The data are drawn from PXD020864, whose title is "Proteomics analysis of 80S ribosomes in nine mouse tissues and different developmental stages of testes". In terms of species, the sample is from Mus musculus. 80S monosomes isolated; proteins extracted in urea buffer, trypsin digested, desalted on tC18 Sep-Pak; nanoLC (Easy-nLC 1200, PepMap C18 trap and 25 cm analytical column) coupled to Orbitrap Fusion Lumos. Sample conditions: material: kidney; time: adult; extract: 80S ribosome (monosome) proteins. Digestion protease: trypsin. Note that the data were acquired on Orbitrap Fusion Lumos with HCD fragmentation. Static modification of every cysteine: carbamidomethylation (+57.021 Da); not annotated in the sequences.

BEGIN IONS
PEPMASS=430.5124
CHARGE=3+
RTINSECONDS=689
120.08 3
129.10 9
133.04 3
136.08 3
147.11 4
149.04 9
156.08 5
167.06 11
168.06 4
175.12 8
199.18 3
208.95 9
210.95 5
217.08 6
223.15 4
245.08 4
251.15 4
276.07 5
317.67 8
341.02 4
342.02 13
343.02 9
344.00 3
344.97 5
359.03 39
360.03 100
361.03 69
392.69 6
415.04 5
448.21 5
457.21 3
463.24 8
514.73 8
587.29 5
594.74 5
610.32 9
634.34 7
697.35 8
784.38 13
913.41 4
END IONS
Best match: TCDESSFCKR 99%
Formula: C50H80N16O20S2
Theoretical neutral mass: 1288.5176 Da
Precursor mass error: -1.7 ppm
Matched intensity: 19%
Cleavages seen: 8 of 9
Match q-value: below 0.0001
Source protein: Neutral alpha-glucosidase AB (Ganab, Q8BHN3)
Observed mass: 1288.515 Da
Order taken from the database: C8-K9
Fragment annotation: 784.38 y6 | 610.32 y4 | 697.35 y5 | 175.12 y1 | 514.73 y8²⁺ | 463.24 y3 | 392.69 y6²⁺ | 448.21 y7-H2O²⁺ | 594.74 y9²⁺ | 913.41 y7 | 133.04 imm(C(cam)) | 120.08 imm(F) | 457.21 y7²⁺